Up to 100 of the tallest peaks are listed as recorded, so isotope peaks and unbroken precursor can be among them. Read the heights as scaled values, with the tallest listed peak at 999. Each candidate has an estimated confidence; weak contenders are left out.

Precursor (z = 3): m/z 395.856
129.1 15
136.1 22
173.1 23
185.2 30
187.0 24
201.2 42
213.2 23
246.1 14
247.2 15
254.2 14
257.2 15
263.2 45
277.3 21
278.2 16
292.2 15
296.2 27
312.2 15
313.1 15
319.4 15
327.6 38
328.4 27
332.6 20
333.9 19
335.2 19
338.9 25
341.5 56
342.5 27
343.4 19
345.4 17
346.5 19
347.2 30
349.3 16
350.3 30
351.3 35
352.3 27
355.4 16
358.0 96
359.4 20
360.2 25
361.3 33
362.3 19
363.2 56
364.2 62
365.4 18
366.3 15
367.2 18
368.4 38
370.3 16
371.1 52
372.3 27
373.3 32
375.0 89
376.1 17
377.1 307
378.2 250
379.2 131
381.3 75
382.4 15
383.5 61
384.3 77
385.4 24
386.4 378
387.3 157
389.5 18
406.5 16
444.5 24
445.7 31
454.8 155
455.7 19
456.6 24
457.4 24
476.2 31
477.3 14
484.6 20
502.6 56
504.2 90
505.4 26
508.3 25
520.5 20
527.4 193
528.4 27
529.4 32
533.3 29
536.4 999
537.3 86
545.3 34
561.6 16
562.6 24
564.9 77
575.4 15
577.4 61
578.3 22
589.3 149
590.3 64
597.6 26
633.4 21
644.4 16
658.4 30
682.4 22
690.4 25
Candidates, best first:
  GGYKFEENNK [near certain]
Modifications: none
Molecular formula: C52H76N14O18
Monoisotopic mass: 1184.5462 Da
Bond coverage: 5 of 9
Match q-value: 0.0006
Order taken from the database: Y3-F5, N8-K10
Peak annotations:
136.1: Y immonium
358.0: y8+++ or y3-NH3
375.0: y3
376.1: y3 isotope
377.1: y9+++
504.2: y4
505.4: y4 isotope
527.4: y8-H2O++
536.4: y8++
633.4: y5
682.4: b6

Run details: Organism of origin: Clostridioides difficile 050-P50-2011. Sample details: material: cells (cytoplasmic proteome); genotype: wild type; treatment: low iron; dose: 0.2 µM iron; time: exponential growth phase; medium: Clostridium difficile minimal medium (CDMM). Protein digestion was performed with trypsin. These are CID spectra acquired on LTQ Orbitrap Elite. Expect fragment mass errors of up to 0.5 m/z.